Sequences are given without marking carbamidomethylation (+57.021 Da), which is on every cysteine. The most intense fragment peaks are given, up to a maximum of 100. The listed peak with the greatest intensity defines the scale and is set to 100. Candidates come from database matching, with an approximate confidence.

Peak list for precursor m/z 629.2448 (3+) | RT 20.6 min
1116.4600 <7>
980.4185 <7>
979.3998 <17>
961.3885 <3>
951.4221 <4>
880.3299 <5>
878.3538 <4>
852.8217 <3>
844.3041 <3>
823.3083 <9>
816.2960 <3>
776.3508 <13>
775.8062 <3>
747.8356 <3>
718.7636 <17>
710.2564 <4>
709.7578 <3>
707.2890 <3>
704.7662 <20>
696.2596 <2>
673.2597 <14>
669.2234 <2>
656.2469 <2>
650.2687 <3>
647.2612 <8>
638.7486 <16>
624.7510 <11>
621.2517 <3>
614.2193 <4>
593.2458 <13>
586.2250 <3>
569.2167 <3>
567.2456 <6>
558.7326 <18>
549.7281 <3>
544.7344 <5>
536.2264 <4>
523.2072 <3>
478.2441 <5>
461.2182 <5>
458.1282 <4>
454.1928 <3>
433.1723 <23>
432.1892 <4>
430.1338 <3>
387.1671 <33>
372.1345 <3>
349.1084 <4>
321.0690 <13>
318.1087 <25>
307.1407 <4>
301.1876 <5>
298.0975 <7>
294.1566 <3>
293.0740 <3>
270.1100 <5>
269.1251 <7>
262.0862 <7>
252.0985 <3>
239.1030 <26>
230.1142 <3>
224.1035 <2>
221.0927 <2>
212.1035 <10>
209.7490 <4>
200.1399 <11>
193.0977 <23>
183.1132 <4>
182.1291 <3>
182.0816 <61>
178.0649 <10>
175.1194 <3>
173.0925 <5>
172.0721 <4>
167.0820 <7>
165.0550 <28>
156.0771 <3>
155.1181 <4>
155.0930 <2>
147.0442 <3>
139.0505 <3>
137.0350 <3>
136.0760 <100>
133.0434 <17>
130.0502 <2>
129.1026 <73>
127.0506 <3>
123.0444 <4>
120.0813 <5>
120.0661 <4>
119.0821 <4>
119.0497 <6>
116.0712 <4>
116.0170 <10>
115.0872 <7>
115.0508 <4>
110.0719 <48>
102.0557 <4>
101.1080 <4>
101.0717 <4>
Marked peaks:
mz,ion
182.08,y1
239.10,y2
200.14,b2
301.19,b3
461.22,b4
621.25,b5
823.31,b7
880.33,b8
979.40,b9
1116.46,b10
558.73,b10++
638.75,b11++
718.76,b12++
852.82,b15++
221.09,y2-H2O
432.19,y4-H2O
433.17,y4-NH3
182.13,b2-H2O
183.11,b2-NH3
961.39,b9-H2O
549.73,b10-H2O++
709.76,b12-H2O++
710.26,b12-NH3++
844.30,b15-NH3++
101.11,a1
172.07,NG internal
173.09,AT internal
212.10,PN internal
262.09,TC internal
269.13,PNG internal
293.07,CC-CO internal
294.16,GVH internal
298.10,HC internal
321.07,CC internal
372.13,CPN internal
458.13,HCC internal
110.07,immonium H
133.04,immonium C(cam)
136.08,immonium Y
First choice: KATCCSDGVHCCPNGY (confidence 99%)
PTMs: only the fixed ones
Formula: C73H112N24O27S4
Order not shown by the fragments: K1-A2, S6-D7, P13-N14

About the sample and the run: The sample originates from Macrostomum lignano. The sample: strain: DV1; material: tail tissue; extract: deglycosylated. Cleaved with Lys-N. Instrument and fragmentation method: Q Exactive, HCD.